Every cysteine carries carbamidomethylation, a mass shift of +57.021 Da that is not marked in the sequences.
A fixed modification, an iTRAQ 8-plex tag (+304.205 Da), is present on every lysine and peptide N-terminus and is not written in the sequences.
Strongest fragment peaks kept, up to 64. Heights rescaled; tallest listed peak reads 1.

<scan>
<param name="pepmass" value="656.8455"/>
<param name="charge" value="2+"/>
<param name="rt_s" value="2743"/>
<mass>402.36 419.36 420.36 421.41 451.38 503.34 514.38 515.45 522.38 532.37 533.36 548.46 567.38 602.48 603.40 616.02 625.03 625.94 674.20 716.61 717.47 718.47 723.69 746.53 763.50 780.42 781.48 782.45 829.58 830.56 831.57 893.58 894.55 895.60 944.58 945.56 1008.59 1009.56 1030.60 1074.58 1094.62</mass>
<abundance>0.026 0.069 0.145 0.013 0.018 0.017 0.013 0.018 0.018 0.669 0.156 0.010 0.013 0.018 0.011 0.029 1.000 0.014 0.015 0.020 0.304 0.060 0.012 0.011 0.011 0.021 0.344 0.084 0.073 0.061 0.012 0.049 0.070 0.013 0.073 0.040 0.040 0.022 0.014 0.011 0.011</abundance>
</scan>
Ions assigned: 419.36 (y3+ +PFR), 532.37 (y4+ +I), 893.58 (y7+ +M[+15.9949]VD), 420.36 (b1+ +D), 781.48 (b4+ +M[+15.9949]VD), 894.55 (b5+ +I), 402.36 (y3-NH3+), 421.41 (b1+ M+1), 533.36 (y4+ M+1), 782.45 (b4+ M+1), 895.60 (b5+ M+1)
Possible identities:
- DM[+15.9949]VDIPFR, probability 95%
Monoisotopic mass: 1311.6800 Da | Mass error: -2.7 ppm | Matched intensity: 45% | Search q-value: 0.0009 | Stretches of unproven order: M2-D4, P6-R8

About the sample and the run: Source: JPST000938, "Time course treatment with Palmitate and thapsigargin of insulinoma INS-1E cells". Source species: Rattus rattus. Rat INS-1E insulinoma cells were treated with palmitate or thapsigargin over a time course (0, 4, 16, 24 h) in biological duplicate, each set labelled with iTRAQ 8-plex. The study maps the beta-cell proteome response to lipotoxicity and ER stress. The sample: material: INS-1E insulinoma cells; strain: INS-1E. Digestion protease: trypsin. Precursors were fragmented using CID; instrument: LTQ Orbitrap Velos. MS2 resolution: low (0.5 m/z tolerance).